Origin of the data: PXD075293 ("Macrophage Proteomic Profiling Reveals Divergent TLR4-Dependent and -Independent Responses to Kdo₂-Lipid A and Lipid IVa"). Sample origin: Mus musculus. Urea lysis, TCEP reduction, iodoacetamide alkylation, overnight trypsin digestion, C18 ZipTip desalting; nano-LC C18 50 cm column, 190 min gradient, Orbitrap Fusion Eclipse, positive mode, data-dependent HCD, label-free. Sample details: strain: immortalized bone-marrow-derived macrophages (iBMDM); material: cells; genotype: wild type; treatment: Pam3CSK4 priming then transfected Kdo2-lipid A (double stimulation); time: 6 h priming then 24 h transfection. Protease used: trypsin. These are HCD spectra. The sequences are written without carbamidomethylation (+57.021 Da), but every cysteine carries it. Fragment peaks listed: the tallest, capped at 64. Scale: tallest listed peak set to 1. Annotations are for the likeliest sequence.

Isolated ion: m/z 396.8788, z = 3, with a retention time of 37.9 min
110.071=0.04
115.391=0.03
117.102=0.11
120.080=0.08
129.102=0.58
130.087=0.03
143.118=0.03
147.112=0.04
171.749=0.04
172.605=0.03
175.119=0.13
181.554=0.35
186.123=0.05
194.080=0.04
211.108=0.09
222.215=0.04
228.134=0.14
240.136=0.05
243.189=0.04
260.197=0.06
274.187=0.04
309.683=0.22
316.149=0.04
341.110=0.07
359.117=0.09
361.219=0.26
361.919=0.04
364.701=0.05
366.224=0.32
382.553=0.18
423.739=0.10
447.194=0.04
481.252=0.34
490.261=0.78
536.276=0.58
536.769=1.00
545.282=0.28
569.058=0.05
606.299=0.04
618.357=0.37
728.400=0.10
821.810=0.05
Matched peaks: 175.119 [y1], 211.108 [b2-NH3], 228.134 [b2], 274.187 [y2], 309.683 [y5++], 316.149 [internal ESV], 359.117 [internal QDD], 361.219 [y3], 366.224 [y6++], 423.739 [y7++], 481.252 [y8++], 490.261 [y4], 536.276 [y9-H2O++], 536.769 [y9-NH3++], 545.282 [y9++], 618.357 [y5]
Candidate peptides: {"VQDDIKESVR": "confident, 99%"}
Calculated monoisotopic mass: 1187.6146 Da | Precursor mass error: -0.0 ppm | Explained intensity: 68% | Bonds covered: 9 of 9 | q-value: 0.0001 | Protein: Proteasome adapter and scaffold protein ECM29 (Ecpas, Q6PDI5) | Position in protein: 1207-1216 | Measured neutral mass: 1187.615 Da